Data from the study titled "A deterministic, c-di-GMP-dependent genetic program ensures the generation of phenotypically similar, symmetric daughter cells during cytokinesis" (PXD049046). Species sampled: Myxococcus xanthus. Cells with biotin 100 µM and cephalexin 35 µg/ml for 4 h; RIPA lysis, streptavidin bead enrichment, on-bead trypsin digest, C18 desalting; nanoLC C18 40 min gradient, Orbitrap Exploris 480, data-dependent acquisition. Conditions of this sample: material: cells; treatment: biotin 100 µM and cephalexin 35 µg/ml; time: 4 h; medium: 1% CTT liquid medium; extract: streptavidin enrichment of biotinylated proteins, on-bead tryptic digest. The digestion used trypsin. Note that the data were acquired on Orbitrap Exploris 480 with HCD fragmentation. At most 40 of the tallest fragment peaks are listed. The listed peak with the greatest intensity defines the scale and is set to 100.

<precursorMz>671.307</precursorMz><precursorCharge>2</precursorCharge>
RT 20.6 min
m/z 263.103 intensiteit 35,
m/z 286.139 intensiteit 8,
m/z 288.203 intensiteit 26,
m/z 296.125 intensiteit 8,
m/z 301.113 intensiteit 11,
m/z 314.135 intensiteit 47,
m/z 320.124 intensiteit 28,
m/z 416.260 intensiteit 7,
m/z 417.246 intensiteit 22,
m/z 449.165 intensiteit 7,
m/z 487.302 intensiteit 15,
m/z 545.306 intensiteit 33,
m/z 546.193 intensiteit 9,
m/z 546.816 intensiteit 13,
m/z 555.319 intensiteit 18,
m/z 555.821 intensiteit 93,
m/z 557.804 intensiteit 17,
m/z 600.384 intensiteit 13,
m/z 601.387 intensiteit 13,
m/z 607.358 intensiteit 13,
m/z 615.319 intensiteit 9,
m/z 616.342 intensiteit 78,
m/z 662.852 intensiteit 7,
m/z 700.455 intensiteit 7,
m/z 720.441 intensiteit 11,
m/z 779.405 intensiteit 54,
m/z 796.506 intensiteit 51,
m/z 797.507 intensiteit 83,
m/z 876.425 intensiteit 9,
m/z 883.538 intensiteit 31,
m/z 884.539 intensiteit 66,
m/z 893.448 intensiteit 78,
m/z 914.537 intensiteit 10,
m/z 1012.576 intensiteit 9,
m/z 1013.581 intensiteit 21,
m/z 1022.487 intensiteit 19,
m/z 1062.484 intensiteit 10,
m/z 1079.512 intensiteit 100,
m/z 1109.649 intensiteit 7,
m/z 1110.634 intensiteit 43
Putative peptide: DFGENYAQELR
Confidence: 99%
Mods: none
Share of listed intensity explained: 45%
Fragment assignments:
* 288.203 = y_2
* 417.246 = y_3
* 545.306 = y_4
* 616.342 = y_5
* 779.405 = y_6
* 893.448 = y_7
* 1022.487 = y_8
* 1079.512 = y_9
* 263.103 = b_2
* 320.124 = b_3
* 449.165 = b_4
* 876.425 = y_7-NH3
* 1062.484 = y_9-NH3
* 301.113 = GEN internal
Further peaks fit a co-eluting peptide: ETPESPVIALQR [z=2] - y_3 416.260, y_4 487.302, y_5 600.384, y_7 796.506, y_8 883.538, y_9 1012.576